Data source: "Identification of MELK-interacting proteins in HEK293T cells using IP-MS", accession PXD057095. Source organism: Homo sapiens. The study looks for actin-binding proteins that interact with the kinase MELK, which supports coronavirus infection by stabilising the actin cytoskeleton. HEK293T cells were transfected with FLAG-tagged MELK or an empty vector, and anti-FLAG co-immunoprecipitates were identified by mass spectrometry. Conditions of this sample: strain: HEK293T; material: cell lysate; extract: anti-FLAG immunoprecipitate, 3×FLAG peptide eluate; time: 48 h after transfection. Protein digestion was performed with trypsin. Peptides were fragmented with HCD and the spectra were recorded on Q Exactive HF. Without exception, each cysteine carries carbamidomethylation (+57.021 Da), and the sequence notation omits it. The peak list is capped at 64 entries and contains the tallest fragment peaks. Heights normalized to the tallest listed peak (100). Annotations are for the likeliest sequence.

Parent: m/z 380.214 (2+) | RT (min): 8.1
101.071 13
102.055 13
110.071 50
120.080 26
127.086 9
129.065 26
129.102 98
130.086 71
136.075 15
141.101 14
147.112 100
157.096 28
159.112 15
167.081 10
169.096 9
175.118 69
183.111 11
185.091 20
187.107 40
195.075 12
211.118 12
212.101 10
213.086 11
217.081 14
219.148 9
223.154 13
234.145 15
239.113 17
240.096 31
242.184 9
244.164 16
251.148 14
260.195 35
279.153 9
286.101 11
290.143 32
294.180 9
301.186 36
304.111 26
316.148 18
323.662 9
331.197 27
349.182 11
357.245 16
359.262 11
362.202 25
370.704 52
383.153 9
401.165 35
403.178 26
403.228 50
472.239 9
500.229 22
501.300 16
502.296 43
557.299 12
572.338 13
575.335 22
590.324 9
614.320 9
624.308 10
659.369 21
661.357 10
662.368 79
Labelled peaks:
ion	m/z
y1	147.112
y2	260.195
y3	359.262
y5	575.335
y6	662.368
b2	185.091
b4	401.165
b5	500.229
y1-H2O	129.102
y1-NH3	130.086
y2-H2O	242.184
b2-H2O	167.081
b4-H2O	383.153
a2	157.096
a5	472.239
int SSE-H2O	286.101
int SSE	304.111
int SEV	316.148
int SSEV	403.178
imm(E)	102.055
Putative peptide: PSSEVIK
Certainty: fairly high
Modified residues: none
Explained intensity: 42%
Bonds covered: 5 of 6
Measured neutral mass: 758.413 Da
Order taken from the database: S3-E4